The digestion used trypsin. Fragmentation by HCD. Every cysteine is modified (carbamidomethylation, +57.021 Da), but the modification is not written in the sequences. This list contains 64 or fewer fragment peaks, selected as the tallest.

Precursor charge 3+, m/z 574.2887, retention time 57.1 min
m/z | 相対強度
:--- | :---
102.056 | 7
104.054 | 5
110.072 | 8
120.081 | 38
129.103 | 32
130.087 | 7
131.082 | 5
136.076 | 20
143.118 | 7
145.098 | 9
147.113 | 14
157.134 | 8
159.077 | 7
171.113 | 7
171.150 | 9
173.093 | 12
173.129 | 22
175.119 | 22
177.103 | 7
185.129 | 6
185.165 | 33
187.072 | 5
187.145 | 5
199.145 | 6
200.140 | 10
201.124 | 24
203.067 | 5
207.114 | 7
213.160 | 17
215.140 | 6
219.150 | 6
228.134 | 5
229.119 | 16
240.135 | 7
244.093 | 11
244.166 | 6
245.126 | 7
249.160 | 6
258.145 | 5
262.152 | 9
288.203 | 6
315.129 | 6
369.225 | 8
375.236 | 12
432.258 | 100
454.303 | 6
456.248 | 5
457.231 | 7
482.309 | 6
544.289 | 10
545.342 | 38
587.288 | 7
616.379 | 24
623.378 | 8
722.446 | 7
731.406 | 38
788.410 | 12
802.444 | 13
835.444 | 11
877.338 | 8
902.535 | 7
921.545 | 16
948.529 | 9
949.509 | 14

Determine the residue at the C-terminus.
R = arginine.

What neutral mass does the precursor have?
Evaluating 3 × (m/z − 1.00728) gives 1719.844 Da.

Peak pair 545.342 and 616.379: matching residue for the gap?
Delta = 71.037; match: alanine (A) (residue mass 71.037).

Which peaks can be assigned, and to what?
175.119 y1, 262.152 y2, 375.236 y3, 432.258 y4, 545.342 y5, 616.379 y6, 731.406 y7, 802.444 y8, 213.160 b2, 456.248 b4, 587.288 b5, 245.126 y2-NH3, 185.165 a2, 131.082 int. GT-CO, 143.118 int. LG-CO, 145.098 int. TA-CO, 157.134 int. AL-CO, 159.077 int. GT, 171.113 int. LG, 173.093 int. TA, 173.129 int. LS-CO, 185.129 int. AL, 187.072 int. AD, 201.124 int. LS, 229.119 int. VE, 240.135 int. GLS-H2O, 244.093 int. EN, 258.145 int. GLS, 102.056 imm(E), 104.054 imm(M)

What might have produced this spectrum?
LVENMSSGTADALGLSR
Match probability: 0.99